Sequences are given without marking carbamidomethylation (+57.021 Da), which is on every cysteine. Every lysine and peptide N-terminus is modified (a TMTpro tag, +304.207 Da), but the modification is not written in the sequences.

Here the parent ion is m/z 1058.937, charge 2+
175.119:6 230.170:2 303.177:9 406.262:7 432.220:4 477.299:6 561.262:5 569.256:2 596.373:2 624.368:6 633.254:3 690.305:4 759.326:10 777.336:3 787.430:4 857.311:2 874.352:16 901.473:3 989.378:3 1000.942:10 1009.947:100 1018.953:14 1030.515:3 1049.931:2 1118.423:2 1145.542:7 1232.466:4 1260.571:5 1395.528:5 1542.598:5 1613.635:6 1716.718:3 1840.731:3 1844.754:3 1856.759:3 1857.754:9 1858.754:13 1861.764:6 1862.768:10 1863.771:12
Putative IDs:
  TAFYNEDDS[Phospho]EEEQR (prob. 99%)
PTMs: phosphorylation on S9 | Elemental formula: C79[13C]7H127N20[15N]2O38P | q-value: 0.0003 | Source protein: PH-interacting protein (PHIP, Q8WWQ0) | Location: 1775-1788 | Taxon: Homo sapiens | Stretches of unproven order: none
Annotated peaks: [(175.119, "y(1)"), (303.177, "y(2)"), (432.220, "y(3)"), (561.262, "y(4)"), (690.305, "y(5)"), (857.311, "y(6)"), (406.262, "b(1)"), (477.299, "b(2)"), (624.368, "b(3)"), (787.430, "b(4)"), (901.473, "b(5)"), (1030.515, "b(6)"), (1145.542, "b(7)"), (1260.571, "b(8)"), (759.326, "y(6)-H3PO4"), (874.352, "y(7)-H3PO4"), (989.378, "y(8)-H3PO4"), (1118.423, "y(9)-H3PO4"), (1232.466, "y(10)-H3PO4"), (1395.528, "y(11)-H3PO4"), (1542.598, "y(12)-H3PO4"), (1613.635, "y(13)-H3PO4"), (1716.718, "b(12)-H3PO4"), (596.373, "a(3)"), (1009.947, "precursor-H3PO4^2"), (1049.931, "precursor-H2O^2")]

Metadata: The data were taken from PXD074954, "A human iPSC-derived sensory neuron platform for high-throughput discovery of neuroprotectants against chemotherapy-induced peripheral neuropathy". Source organism: Homo sapiens. The sample: run type: fraction series; extract: Fe-NTA phosphopeptide enrichment; fraction: 9. The protease used was trypsin. Acquired on Orbitrap Ascend with HCD.